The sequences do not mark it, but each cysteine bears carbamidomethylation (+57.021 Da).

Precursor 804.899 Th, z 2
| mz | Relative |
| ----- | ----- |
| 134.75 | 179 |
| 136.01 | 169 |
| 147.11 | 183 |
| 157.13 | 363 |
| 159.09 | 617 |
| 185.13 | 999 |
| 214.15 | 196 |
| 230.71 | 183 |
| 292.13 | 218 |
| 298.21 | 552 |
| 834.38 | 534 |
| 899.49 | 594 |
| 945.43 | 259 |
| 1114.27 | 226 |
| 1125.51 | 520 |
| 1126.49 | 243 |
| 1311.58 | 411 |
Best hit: ALLWYQGESDAVEK
Conf.: 0.90
Modifications: none; Calculated mass: 1607.7831 Da; Share of listed intensity explained: 68%; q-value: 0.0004; Source protein: Sialate O-acetylesterase domain-containing protein (LOC112295243, A0A7I4D455); Protein positions: 221-234; Species: Physcomitrium patens; Order not fixed by the main ion series: A1-L2, Y5-Q6, G7-E13
Fragment ions: y1 (147.11) | a2 (157.13) | immonium W (159.09) | b2 (185.13) | internal YQ (292.13) | b3 (298.21) | y8 (834.38) | y10 (1125.51) | y11 (1311.58)

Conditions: Sample: Physcomitrium patens. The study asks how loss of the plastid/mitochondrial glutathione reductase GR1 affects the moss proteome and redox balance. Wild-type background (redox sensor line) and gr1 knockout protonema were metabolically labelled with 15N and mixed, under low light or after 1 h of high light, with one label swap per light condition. Experimental condition: material: protonema; treatment: high light; time: 1 h; mixed genotypes: wild type background (plastid roGFP2 sensor line) and gr1 knockout. Digestion of the proteins employed trypsin. The measurements used Q Exactive as the mass spectrometer and HCD for fragmentation.